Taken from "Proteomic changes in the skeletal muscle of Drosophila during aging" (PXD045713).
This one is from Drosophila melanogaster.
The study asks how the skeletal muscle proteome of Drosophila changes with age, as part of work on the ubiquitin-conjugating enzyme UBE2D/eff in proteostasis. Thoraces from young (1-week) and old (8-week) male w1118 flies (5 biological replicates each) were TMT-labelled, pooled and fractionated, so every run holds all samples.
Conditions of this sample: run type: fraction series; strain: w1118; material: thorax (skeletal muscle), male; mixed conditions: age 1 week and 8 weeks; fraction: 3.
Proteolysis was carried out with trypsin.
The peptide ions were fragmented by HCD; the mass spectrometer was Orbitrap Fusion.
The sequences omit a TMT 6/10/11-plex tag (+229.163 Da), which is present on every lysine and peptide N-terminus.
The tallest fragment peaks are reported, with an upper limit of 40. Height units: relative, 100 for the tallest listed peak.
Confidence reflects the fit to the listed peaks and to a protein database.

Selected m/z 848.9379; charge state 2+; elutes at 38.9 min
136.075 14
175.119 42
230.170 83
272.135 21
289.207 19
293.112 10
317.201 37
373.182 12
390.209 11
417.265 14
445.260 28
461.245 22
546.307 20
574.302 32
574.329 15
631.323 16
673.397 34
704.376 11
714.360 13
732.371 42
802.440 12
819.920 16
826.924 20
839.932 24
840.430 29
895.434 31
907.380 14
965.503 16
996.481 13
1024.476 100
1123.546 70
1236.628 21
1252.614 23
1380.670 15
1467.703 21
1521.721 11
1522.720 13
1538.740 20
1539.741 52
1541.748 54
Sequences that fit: {"SQEGTYEVIATNR": 0.99}
PTMs: only the fixed ones
Molecular formula: C69[13C]4H118N19[15N]O26
Theoretical neutral mass: 1695.8631 Da
Error: -1.1 ppm
Share of listed intensity explained: 79%
Cleavages seen: 11 of 12
Protein: Titin (sls, Q9I7U4)
Measured neutral mass: 1695.861 Da
Order taken from the database: T11-N12
Annotated peaks: 175.119 [y1], 390.209 [y3], 461.245 [y4], 574.329 [y5], 673.397 [y6], 802.440 [y7], 965.503 [y8], 1252.614 [y11], 1380.670 [y12], 317.201 [b1], 445.260 [b2], 574.302 [b3], 631.323 [b4], 732.371 [b5], 895.434 [b6], 1024.476 [b7], 1123.546 [b8], 1236.628 [b9], 272.135 [y2-NH3], 373.182 [y3-NH3], 714.360 [b5-H2O], 289.207 [a1], 417.265 [a2], 546.307 [a3], 704.376 [a5], 996.481 [a7], 839.932 [precursor-H2O++], 840.430 [precursor-NH3++], 293.112 [internal-YE], 136.075 [Y immonium], 230.170 [cleaved tag]